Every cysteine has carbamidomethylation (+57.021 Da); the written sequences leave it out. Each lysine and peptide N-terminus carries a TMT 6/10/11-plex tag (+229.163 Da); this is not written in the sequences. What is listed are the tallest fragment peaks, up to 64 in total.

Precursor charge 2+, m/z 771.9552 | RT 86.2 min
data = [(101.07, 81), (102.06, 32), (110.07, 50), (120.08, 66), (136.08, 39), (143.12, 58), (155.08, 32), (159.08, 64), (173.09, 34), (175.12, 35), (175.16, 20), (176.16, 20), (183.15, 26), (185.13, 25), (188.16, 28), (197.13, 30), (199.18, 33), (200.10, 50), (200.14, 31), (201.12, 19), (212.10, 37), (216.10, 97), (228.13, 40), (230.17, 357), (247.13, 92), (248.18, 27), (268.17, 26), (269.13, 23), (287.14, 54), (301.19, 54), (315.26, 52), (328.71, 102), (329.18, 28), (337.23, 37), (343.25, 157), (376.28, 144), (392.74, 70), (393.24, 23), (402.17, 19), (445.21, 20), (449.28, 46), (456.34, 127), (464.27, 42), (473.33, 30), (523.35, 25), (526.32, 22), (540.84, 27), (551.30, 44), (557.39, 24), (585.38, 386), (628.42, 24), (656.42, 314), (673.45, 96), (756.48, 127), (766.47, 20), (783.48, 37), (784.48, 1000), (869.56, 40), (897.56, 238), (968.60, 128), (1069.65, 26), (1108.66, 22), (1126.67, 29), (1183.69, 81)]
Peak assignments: {"247.13": "y2", "343.25": "b1", "456.34": "b2", "585.38": "b3", "656.42": "b4", "784.48": "b5", "897.56": "b6", "968.60": "b7", "1069.65": "b8", "1126.67": "b9", "1183.69": "b10", "766.47": "b5-18", "1108.66": "b9-18", "315.26": "a1", "557.39": "a3", "628.42": "a4", "756.48": "a5", "869.56": "a6", "155.08": "AT-18 internal", "159.08": "TG internal", "173.09": "AT internal", "185.13": "IA internal", "200.10": "AQ internal", "216.10": "TGG internal", "228.13": "GGI internal", "287.14": "ATGG internal", "329.18": "TGGI internal", "101.07": "immonium Q", "102.06": "immonium E", "230.17": "tag ion"}
Best hit: LLEAQIATGGIID
ID confidence: secure
Modified residues: only the fixed ones; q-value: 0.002; Order not shown by the fragments: I12-D13

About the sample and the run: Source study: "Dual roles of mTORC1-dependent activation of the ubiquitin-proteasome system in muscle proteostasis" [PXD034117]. This one is from Mus musculus. Conditions of this sample: material: skeletal muscle. Proteins were digested with trypsin. Note that the instrument was Q Exactive HF.